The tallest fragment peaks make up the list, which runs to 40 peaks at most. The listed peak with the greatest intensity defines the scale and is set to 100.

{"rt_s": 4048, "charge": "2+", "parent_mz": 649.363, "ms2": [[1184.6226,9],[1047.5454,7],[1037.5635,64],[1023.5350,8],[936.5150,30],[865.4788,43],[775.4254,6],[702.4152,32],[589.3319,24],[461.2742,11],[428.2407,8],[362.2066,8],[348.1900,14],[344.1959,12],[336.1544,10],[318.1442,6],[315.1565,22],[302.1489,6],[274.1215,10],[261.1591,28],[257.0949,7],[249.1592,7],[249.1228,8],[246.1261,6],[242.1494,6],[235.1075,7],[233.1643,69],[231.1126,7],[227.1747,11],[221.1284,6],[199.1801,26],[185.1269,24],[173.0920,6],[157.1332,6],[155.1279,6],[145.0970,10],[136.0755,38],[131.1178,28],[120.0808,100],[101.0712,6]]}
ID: LFTAYLQLYR[+10.0083] (99%)
Elemental formula: C57[13C]6H94N10[15N]4O15
Calculated mass: 1296.7106 Da
Matched intensity: 78%
Bonds covered: 9 of 9
Neutral mass: 1296.711 Da
Residues whose order the peaks leave open: none
Labelled peaks:
mz,ion
185.1269,y_1
348.1900,y_2
461.2742,y_3
589.3319,y_4
702.4152,y_5
865.4788,y_6
936.5150,y_7
1037.5635,y_8
1184.6226,y_9
261.1591,b_2
362.2066,b_3
344.1959,b_3-H2O
233.1643,a_2
145.0970,int. TA-CO
173.0920,int. TA
221.1284,int. FT-CO
231.1126,int. FT-H2O
235.1075,int. AY
242.1494,int. LQ
249.1228,int. FT
318.1442,int. TAY-H2O
336.1544,int. TAY
101.0712,immonium Q
120.0808,immonium F
136.0755,immonium Y

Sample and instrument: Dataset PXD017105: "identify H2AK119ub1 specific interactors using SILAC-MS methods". Organism of origin: Homo sapiens. Digested with trypsin. The instrument in this experiment was Q Exactive; ions were fragmented by HCD.